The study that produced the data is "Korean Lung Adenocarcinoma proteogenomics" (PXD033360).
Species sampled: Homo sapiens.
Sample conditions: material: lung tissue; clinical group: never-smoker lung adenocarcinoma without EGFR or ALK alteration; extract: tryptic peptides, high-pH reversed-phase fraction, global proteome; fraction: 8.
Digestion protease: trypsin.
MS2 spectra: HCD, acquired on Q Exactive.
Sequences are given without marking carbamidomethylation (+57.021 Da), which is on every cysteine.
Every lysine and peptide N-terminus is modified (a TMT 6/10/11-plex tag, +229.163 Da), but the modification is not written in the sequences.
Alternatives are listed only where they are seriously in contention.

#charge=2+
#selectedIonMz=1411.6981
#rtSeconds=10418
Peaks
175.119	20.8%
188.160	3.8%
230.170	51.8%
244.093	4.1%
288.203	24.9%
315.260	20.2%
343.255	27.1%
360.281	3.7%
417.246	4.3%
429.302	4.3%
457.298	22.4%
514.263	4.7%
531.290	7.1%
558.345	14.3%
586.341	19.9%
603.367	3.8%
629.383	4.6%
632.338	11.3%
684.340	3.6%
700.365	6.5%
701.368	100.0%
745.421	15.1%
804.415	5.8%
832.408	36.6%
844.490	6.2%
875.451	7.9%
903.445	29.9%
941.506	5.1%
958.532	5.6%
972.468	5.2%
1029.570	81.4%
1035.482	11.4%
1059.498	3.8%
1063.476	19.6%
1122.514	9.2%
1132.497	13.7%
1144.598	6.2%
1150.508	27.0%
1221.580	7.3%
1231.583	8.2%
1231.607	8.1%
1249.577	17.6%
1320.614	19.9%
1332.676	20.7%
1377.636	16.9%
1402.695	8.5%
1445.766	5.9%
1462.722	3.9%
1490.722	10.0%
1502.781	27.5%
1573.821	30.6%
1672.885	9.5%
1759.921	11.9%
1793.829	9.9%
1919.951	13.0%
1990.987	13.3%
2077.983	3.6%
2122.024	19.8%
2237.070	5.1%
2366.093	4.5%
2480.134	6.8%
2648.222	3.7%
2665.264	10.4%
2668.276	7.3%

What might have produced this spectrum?
LNEDMACSVAGITSDANVLTNELR, probability 99%

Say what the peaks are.
y1 175.119, intact tag 230.170, int. NE 244.093, y2 288.203, a1 315.260, b1 343.255, y3 417.246, a2 429.302, b2 457.298, y4-NH3 514.263, y4 531.290, a3 558.345, b3 586.341, y5 632.338, b4-NH3 684.340, b4 701.368, y6 745.421, a5 804.415, b5 832.408, y7 844.490, a6 875.451, b6 903.445, y8-NH3 941.506, y8 958.532, y9 1029.570, a7 1035.482, b7 1063.476, a8 1122.514, b8-H2O 1132.497, y10 1144.598, b8 1150.508, a9 1221.580, b9 1249.577, b10 1320.614, y12 1332.676, b11 1377.636, precursor-H2O(2+) 1402.695, y13 1445.766, a12 1462.722, b12 1490.722, y14 1502.781, y15 1573.821, y16 1672.885, y17 1759.921, b15 1793.829, y18 1919.951, y19 1990.987, b18 2077.983, y20 2122.024, y21 2237.070, y22 2366.093, y23 2480.134

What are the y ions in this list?
y1, y2, y3, y4, y5, y6, y7, y8, y9, y10, y12, y13, y14, y15, y16, y17, y18, y19, y20, y21, y22 and y23.

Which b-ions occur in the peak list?
b1, b2, b3, b4, b5, b6, b7, b8, b9, b10, b11, b12, b15 and b18.